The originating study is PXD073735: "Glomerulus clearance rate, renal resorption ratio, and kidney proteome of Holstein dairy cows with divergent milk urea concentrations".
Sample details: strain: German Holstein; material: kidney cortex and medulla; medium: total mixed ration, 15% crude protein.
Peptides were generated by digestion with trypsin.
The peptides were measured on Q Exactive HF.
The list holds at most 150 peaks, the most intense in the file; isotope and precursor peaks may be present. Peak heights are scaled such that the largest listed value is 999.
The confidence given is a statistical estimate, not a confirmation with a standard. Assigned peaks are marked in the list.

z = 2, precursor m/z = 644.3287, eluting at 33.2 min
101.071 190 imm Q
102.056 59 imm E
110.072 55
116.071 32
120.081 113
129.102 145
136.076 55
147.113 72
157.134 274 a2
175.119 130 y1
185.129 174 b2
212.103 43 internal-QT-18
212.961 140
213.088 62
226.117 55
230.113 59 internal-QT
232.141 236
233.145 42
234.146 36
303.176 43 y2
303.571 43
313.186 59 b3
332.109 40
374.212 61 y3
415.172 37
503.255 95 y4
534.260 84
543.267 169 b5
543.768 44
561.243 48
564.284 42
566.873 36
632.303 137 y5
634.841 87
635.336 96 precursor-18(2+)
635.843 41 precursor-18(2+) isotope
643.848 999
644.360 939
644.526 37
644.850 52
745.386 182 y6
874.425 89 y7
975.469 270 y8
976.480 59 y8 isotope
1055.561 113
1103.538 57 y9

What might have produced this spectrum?
* ALQTELEEAQR - confident, 99%

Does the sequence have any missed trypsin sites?
Zero.